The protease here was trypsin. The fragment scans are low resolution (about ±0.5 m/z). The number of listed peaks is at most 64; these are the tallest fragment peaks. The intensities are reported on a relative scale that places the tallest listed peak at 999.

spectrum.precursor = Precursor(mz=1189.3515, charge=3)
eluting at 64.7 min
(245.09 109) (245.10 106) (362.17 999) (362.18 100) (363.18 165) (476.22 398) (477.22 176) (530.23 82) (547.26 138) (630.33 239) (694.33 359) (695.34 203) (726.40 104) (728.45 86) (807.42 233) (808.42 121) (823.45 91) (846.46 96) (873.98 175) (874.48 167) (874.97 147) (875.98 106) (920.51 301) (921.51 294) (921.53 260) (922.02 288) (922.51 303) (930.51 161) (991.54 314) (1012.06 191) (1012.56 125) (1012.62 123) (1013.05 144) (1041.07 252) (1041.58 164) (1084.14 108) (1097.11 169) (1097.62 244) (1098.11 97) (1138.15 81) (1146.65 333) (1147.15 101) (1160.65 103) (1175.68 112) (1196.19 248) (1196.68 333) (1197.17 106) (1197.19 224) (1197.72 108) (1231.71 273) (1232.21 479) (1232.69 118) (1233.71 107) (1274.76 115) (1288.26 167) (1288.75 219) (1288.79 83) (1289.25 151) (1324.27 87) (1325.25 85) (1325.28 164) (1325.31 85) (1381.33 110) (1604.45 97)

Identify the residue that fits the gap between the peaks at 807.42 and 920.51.
The interval measures 113.09 and matches leucine or isoleucine (L/I), residue mass 113.08.

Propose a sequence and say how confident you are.
IRGTLLLSLAFM(ox)EALTIYGLVVALAIIFANPFV
ID confidence: secure

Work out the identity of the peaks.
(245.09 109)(?) (245.10 106)(?) (362.17 999)(y3) (362.18 100)(?) (363.18 165)(?) (476.22 398)(y4) (477.22 176)(?) (530.23 82)(y5-NH3) (547.26 138)(y5) (630.33 239)(?) (694.33 359)(y6) (695.34 203)(y6 iso1) (726.40 104)(?) (728.45 86)(?) (807.42 233)(y7) (808.42 121)(y7 iso1) (823.45 91)(b15^2+) (846.46 96)(?) (873.98 175)(b16^2+) (874.48 167)(?) (874.97 147)(?) (875.98 106)(?) (920.51 301)(y8) (921.51 294)(?) (921.53 260)(?) (922.02 288)(b17-NH3^2+ or b17-H2O^2+) (922.51 303)(?) (930.51 161)(b17^2+) (991.54 314)(y9) (1012.06 191)(b18^2+) (1012.56 125)(?) (1012.62 123)(?) (1013.05 144)(?) (1041.07 252)(b19^2+) (1041.58 164)(?) (1084.14 108)(?) (1097.11 169)(?) (1097.62 244)(b20^2+) (1098.11 97)(?) (1138.15 81)(b21-NH3^2+ or b21-H2O^2+) (1146.65 333)(b21^2+) (1147.15 101)(?) (1160.65 103)(?) (1175.68 112)(y11) (1196.19 248)(?) (1196.68 333)(b22^2+) (1197.17 106)(?) (1197.19 224)(?) (1197.72 108)(?) (1231.71 273)(b23^2+) (1232.21 479)(?) (1232.69 118)(?) (1233.71 107)(?) (1274.76 115)(y12) (1288.26 167)(b24^2+) (1288.75 219)(?) (1288.79 83)(?) (1289.25 151)(?) (1324.27 87)(?) (1325.25 85)(?) (1325.28 164)(?) (1325.31 85)(?) (1381.33 110)(?) (1604.45 97)(?)

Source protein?
ATP synthase subunit c, chloroplastic (atpH, P10603), residues 49 to 81.

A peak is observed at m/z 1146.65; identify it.
For m/z 1146.65, the assignment is b21^2+: the first 21 residues (IRGTLLLSLAFMEALTIYGLV), charge 2+.